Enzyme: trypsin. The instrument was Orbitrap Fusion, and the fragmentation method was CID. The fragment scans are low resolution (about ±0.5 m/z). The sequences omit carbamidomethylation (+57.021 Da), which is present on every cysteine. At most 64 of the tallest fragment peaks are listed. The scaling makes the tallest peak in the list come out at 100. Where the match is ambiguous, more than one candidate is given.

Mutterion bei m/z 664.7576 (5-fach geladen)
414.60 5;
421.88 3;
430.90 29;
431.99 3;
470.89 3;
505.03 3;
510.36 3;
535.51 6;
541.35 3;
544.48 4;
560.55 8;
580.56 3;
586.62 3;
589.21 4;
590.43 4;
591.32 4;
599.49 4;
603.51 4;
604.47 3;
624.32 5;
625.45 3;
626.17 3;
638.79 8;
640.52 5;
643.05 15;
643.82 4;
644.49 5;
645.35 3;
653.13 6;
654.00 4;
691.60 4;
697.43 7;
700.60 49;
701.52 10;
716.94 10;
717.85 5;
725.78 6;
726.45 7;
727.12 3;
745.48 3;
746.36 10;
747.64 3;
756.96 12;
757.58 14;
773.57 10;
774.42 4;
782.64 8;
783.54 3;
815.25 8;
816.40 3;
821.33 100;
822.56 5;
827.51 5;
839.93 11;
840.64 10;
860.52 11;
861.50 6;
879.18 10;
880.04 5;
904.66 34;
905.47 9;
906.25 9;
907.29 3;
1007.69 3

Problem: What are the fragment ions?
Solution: 827.51 y7, 643.05 y11²⁺, 700.60 y12²⁺ +D, 756.96 y13²⁺ +L, 879.18 y15²⁺ +DE, 644.49 b6, 745.48 b7 +T, 860.52 b8 +D, 430.90 b8²⁺, 782.64 b15²⁺, 839.93 b16²⁺ +D, 560.55 b16³⁺, 904.66 b17²⁺ +E, 773.57 b15-H2O²⁺, 861.50 b8 iso1

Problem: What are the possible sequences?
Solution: YGVRPATDPHIVGSLDELDSQELPENLKVK
Match probability: 0.99